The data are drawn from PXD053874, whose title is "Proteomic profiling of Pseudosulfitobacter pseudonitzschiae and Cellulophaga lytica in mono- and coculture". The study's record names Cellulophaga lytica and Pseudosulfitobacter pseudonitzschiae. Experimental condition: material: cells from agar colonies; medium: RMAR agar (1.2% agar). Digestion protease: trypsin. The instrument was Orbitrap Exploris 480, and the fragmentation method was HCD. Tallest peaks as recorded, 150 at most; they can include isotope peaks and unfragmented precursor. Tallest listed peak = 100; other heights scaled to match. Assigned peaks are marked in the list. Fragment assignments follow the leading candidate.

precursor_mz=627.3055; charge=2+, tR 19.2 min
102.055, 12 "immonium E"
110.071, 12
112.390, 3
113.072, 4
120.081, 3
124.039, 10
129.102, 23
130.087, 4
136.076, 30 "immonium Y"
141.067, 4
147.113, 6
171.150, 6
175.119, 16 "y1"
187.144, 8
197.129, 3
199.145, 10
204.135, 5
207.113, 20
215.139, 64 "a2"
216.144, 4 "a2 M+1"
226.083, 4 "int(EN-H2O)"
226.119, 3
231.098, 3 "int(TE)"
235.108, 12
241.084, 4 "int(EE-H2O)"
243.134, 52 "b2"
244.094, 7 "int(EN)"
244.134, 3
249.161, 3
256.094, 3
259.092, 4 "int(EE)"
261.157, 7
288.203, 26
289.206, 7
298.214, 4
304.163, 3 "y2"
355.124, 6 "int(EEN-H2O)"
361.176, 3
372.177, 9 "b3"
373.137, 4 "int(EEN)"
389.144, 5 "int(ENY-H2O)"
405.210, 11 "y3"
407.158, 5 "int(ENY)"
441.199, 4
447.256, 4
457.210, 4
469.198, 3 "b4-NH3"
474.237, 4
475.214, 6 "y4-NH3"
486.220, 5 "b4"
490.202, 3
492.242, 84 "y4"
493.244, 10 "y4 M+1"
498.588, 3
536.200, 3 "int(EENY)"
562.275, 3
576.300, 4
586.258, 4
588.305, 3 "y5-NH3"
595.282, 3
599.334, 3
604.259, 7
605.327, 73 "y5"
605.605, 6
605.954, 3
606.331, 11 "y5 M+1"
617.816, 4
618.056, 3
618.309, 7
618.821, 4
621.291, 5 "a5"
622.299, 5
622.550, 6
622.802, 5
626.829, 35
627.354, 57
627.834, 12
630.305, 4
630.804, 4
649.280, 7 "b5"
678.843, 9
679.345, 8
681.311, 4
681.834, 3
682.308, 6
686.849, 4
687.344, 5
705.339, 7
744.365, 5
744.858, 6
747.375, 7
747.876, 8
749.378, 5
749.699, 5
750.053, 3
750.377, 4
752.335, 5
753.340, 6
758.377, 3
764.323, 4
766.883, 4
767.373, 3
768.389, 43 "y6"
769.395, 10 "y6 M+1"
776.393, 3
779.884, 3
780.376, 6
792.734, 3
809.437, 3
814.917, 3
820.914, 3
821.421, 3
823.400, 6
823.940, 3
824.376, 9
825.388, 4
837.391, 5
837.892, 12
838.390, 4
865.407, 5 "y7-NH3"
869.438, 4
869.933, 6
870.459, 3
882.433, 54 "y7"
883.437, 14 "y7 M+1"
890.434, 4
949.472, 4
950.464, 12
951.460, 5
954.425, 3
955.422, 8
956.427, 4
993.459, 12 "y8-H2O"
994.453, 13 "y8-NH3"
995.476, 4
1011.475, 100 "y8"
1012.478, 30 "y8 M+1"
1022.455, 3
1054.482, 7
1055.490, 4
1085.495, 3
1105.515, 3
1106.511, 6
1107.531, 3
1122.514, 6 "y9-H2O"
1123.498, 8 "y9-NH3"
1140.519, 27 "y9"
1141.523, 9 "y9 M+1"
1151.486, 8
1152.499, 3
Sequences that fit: {"LEENYISTER": "99%"}
Mods: none
Formula: C53H84N14O21
Monoisotopic mass: 1252.5935 Da
Error: +2.3 ppm
Cleavages seen: 9 of 9
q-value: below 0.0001
Residues the ladder does not order: none